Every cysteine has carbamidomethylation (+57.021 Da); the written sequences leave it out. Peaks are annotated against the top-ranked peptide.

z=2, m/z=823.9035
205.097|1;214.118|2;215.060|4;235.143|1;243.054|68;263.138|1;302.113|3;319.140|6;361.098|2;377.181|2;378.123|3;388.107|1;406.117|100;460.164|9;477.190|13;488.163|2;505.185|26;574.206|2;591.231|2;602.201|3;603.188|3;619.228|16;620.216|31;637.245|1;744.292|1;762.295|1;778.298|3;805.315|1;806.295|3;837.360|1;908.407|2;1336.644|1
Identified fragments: y9 at 837.360 | y10 at 908.407 | y14 at 1336.644
Candidates:
* NPVSDLLASGSGDSTAR: tentative, 60%
* other: tentative, 40%
Observed mass: 1645.792 Da

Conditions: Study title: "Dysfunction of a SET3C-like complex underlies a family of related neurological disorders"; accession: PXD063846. Sampled organism(s): Mus musculus. Sample conditions: strain: Flp-In T-REx 293; material: cells; genotype: TBLR1 knockout; treatment: bait: wild-type TBLR1-mCherry. Digest: trypsin. How were the ions fragmented? By HCD.